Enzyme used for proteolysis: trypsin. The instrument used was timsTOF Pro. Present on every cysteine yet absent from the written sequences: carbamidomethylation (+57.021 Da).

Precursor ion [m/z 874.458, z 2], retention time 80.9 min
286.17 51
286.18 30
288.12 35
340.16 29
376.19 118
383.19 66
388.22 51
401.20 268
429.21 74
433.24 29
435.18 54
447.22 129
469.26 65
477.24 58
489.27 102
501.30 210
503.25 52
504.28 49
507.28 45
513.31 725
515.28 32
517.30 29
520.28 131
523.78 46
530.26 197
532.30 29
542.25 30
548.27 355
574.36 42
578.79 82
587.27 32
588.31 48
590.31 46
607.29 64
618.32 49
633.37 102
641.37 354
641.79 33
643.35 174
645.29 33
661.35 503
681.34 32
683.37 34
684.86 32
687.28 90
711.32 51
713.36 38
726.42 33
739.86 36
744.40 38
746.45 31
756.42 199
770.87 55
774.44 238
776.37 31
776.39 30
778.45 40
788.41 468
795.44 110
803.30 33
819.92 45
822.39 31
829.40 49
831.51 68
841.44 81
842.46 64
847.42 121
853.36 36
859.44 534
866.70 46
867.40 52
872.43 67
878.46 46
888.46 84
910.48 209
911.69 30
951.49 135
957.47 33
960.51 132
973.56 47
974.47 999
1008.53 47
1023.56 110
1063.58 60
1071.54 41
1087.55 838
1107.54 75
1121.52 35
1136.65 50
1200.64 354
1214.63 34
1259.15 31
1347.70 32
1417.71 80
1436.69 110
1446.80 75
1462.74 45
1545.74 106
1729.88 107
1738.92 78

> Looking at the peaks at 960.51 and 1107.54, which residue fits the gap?
The gap comes to 147.03. The residue that fits is methionine (M) with oxidation, residue mass 147.04.

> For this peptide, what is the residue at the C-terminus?
R, arginine.

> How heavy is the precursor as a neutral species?
M = (m/z − 1.00728) × 2 = 1746.901 Da.

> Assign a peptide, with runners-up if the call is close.
  TAIDFLLDAM[Oxidation]QPQIR (confidence 0.99)

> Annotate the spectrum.
y4 at 513.31; y5 at 641.37; y6 at 788.41; y7 at 859.44; y8 at 974.47; y9 at 1087.55; y10 at 1200.64; y11 at 1347.70; y12 at 1462.74; b3 at 286.17; b4 at 401.20; b5 at 548.27; b6 at 661.35; b7 at 774.44; b9 at 960.51; b10 at 1107.54; y7-CH4SO at 795.44; y8-CH4SO at 910.48; y9-CH4SO at 1023.56; b4-H2O at 383.19; b5-H2O at 530.26; b6-H2O at 643.35; b7-H2O at 756.42; a5 at 520.28; int AIDF at 447.22; int IDFL at 489.27

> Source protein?
Complement C5-like (LOC109063268, A0A9R0AVY4, Cyprinus carpio), residues 763 to 777 (not unique: other genes encoding it, 3).